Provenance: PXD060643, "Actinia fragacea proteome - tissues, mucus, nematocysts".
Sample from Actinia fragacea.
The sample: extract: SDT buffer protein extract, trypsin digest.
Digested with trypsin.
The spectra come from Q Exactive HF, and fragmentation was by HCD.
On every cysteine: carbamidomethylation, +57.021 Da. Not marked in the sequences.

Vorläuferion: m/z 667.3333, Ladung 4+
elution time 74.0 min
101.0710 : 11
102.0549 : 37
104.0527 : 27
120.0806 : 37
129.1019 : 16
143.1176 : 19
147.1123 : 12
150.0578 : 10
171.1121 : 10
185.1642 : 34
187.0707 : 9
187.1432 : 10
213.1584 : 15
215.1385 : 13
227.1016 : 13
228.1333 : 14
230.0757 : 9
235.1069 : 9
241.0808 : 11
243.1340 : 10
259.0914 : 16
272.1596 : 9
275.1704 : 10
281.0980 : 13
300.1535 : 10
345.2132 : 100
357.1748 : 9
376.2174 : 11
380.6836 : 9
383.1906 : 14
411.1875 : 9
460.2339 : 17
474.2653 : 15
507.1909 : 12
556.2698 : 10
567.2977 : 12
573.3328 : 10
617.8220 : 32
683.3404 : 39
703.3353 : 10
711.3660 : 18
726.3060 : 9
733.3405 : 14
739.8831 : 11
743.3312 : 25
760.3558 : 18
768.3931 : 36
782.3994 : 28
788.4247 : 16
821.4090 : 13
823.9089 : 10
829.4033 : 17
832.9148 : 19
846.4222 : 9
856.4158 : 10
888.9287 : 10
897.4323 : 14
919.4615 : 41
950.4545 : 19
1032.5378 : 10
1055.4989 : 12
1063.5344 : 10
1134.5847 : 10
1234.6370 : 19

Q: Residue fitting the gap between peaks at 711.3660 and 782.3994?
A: A difference of 71.0334 is observed; it matches alanine (A), residue mass 71.0371.

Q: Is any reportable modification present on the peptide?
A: No, there is none to report.

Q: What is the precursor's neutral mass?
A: 2665.304 Da, calculated as (m/z − 1.00728) × 4.

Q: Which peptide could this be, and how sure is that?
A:
1) VINDNFGIEEGLMTTIHAYTATQK (secure, 99%)

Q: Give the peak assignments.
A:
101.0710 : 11 [imm. Q]
102.0549 : 37 [imm. E]
104.0527 : 27 [imm. M]
120.0806 : 37 [imm. F]
129.1019 : 16 [y1-H2O+]
143.1176 : 19 [GI-CO internal]
147.1123 : 12 [y1+]
150.0578 : 10 [unknown]
171.1121 : 10 [GI internal]
185.1642 : 34 [a2+]
187.0707 : 9 [EG internal]
187.1432 : 10 [TI-CO internal]
213.1584 : 15 [b2+]
215.1385 : 13 [TI internal]
227.1016 : 13 [unknown]
228.1333 : 14 [IN internal]
230.0757 : 9 [ND internal]
235.1069 : 9 [AY internal]
241.0808 : 11 [EE-H2O internal]
243.1340 : 10 [IE internal]
259.0914 : 16 [EE internal]
272.1596 : 9 [unknown]
275.1704 : 10 [y2+]
281.0980 : 13 [unknown]
300.1535 : 10 [GIE internal]
345.2132 : 100 [unknown]
357.1748 : 9 [unknown]
376.2174 : 11 [y3+]
380.6836 : 9 [unknown]
383.1906 : 14 [y7-NH3++]
411.1875 : 9 [unknown]
460.2339 : 17 [y8++]
474.2653 : 15 [unknown]
507.1909 : 12 [unknown]
556.2698 : 10 [b5+]
567.2977 : 12 [y10++]
573.3328 : 10 [unknown]
617.8220 : 32 [y11++]
683.3404 : 39 [y12++]
703.3353 : 10 [b6+]
711.3660 : 18 [y6+]
726.3060 : 9 [unknown]
733.3405 : 14 [unknown]
739.8831 : 11 [y13++]
743.3312 : 25 [b7-NH3+]
760.3558 : 18 [b7+]
768.3931 : 36 [y14++]
782.3994 : 28 [y7+]
788.4247 : 16 [unknown]
821.4090 : 13 [unknown]
823.9089 : 10 [y15-H2O++]
829.4033 : 17 [unknown]
832.9148 : 19 [y15++]
846.4222 : 9 [unknown]
856.4158 : 10 [y23+++]
888.9287 : 10 [y16-NH3++]
897.4323 : 14 [y16++]
919.4615 : 41 [y8+]
950.4545 : 19 [unknown]
1032.5378 : 10 [y9+]
1055.4989 : 12 [unknown]
1063.5344 : 10 [unknown]
1134.5847 : 10 [unknown]
1234.6370 : 19 [y11+]
Another precursor seems to contribute: ASILEGLAEEFR, 2+, precursor 667.85. Ions: b3+ 272.1596, y7+ 821.4090, y8+ 950.4545, y9+ 1063.5344